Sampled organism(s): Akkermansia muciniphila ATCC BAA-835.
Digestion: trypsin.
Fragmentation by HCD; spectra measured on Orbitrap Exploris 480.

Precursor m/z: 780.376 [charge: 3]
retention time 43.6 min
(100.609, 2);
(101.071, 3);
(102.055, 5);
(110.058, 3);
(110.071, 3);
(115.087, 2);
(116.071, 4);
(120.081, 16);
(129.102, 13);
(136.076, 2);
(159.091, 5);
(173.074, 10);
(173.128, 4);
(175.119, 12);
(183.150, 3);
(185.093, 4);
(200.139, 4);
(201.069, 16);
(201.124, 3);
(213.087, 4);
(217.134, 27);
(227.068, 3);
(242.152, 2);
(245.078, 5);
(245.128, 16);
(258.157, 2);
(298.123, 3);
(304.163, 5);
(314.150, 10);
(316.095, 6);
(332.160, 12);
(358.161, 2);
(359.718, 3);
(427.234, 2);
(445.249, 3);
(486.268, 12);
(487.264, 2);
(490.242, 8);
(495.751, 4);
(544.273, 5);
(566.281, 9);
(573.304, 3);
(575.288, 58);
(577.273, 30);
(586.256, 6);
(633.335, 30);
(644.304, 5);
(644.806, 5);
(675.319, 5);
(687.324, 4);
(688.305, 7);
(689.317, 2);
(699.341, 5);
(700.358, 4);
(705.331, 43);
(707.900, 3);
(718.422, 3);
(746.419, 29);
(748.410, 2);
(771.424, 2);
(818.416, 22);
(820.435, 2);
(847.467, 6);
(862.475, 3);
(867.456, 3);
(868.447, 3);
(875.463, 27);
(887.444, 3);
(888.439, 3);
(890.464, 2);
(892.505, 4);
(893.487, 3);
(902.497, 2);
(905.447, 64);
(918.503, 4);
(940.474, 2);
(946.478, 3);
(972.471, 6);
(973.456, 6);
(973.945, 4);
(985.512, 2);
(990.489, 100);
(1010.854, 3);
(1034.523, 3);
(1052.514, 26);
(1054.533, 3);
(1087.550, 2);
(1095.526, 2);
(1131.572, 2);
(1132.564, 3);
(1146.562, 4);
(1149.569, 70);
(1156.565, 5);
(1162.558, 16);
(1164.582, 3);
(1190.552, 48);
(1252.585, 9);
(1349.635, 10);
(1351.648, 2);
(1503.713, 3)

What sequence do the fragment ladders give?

A precursor at m/z 780.376 with charge 3+ means a neutral mass of 2338.106 Da.

y ladder as read from the C-terminus, with water plus a proton (19.018) as the base:
y1 175.119: +156.101 = R
y2 304.163: +129.044 = E
y3 490.242: +186.079 = W
y4 577.273: +87.031 = S
y5 705.331: +128.058 = Q
y6 818.416: +113.085 = L/I
y7 905.447: +87.031 = S
y8 1052.514: +147.067 = F
y9 1149.569: +97.055 = P
y10 1252.585: +103.016 = C
y11 1349.635: +97.050 = P
Delta (MH+ - last y): 989.48 = an unresolved gap

Take a proton (1.007) as the start and read the b series from the N-terminus:
b2 258.157: +257.150 = perhaps E + K, or R + T (order unknown)
b4 486.268: +228.111 = perhaps D + L/I, or E + V, or M + P (order unknown)
b5 633.335: +147.067 = F
b6 746.419: +113.084 = L/I
b7 875.463: +129.044 = E
b8 990.489: +115.026 = D
b9 1087.550: +97.061 = P
b10 1190.552: +103.002 = C

From these steps alone: [257.150][228.111]FLEDPCPFSLQSWER. Each L may be isoleucine.

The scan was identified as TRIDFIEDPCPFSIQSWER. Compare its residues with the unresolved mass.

257.150: TR, 257.149 by calculation
228.111: ID, 228.111 by calculation
Peptide mass: 2338.105 Da (calculated).

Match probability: 99%
Assigned peaks: b8 (990.49); y9 (1149.57); y7 (905.45); y9²⁺ (575.29); b10 (1190.55); y5 (705.33); y4 (577.27); b5 (633.34); b6 (746.42); internal PF-CO (217.13); b7 (875.46); y8 (1052.51); y6 (818.42); internal PC (201.07); internal PF (245.13); immonium F (120.08); a10 (1162.56); b4 (486.27); y1 (175.12); internal PFS (332.16); internal PFS-H2O (314.15); internal PC-CO (173.07); y11 (1349.64); y10 (1252.59); y9-H2O²⁺ (566.28); y3 (490.24); y5-NH3 (688.31); b8-H2O (972.47); b8-NH3 (973.46); a7 (847.47); internal DPC (316.10); immonium E (102.06); internal ED (245.08); y2 (304.16); b11²⁺ iso1 (644.81); y11²⁺ (675.32); b11²⁺ (644.30); b9²⁺ (544.27); immonium W (159.09); internal SI-CO (173.13); y5-H2O (687.32); b8²⁺ (495.75); internal DP (213.09); internal DP-CO (185.09); internal PFSIQ (573.30); internal PCP (298.12); internal ED-H2O (227.07); a6 (718.42); immonium Q (101.07); internal SI (201.12); y7-H2O (887.44); internal IED (358.16); b2 (258.16); b9 (1087.55); internal IQ (242.15)